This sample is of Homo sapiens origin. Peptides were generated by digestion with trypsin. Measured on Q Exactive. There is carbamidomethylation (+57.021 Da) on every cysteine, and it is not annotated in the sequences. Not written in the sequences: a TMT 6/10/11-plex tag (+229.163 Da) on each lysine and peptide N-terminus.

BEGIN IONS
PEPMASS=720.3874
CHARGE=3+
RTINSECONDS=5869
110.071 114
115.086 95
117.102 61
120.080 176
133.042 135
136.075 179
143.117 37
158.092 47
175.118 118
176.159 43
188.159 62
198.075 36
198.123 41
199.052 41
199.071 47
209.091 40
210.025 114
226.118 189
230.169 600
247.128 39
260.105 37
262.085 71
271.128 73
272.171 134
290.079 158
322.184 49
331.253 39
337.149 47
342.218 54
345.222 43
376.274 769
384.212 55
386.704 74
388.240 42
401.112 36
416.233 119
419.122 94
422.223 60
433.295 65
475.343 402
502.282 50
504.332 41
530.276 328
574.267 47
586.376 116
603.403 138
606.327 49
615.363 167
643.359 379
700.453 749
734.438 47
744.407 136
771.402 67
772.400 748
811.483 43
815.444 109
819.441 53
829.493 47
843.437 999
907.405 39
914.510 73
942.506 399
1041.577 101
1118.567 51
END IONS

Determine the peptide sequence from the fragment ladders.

Precursor record: m/z 720.3874 | charge 3+ | neutral mass 2158.140 Da.

y series, read from the C-terminus, beginning at water plus a proton (19.018):
y1 376.274: +357.256 = K(+229.16)
y2 475.343: +99.069 = V
y3 603.403: +128.060 = Q
y4 700.453: +97.050 = P
y5 829.493: +129.040 = E
y7 1118.567: +289.074 = a gap (could be C(+57.02) + E, in either order)
Between the last y ion and the whole peptide (MH+): 1040.58 = an unresolved gap

b ladder, starting at 1.007 for a proton, read from the N-terminus:
b? 416.233: +415.226 = a gap (could be W, or A + D, or E + G, after taking off the terminal +229.16, in either order)
b? 530.276: +114.043 = N
b? 643.359: +113.083 = L/I
b? 772.400: +129.041 = E
b? 843.437: +71.037 = A
b? 942.506: +99.069 = V
b? 1041.577: +99.071 = V

That gives <gap 415.226>NLEAVV<gap 289.074>EPQVK; these steps do not settle the rest. L is written for L/I.

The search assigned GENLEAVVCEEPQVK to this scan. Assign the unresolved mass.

(tmt)-GE weighs 415.227, for the gap of 415.226.
C(cam)E weighs 289.073, for the gap of 289.074.
Peptide mass: 2158.135 Da (calculated).

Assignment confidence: 99%
Fragment ions: 843.437 (b6), 376.274 (y1), 700.453 (y4), 772.400 (b5), 230.169 (cleaved tag), 475.343 (y2), 942.506 (b7), 643.359 (b4), 530.276 (b3), 226.118 (internal PQ), 615.363 (a4), 290.079 (internal CE), 603.403 (y3), 744.407 (a5), 133.042 (imm. C(cam)), 416.233 (b2), 586.376 (y3-NH3), 815.444 (y12++), 1041.577 (b8), 419.122 (internal CEE), 914.510 (a7), 262.085 (internal CE-CO), 342.218 (y4-NH3++), 1118.567 (y7), 502.282 (a3), 829.493 (y5), 811.483 (y5-H2O), 388.240 (a2), 198.123 (internal PQ-CO), 260.105 (internal VC), 401.112 (internal CEE-H2O)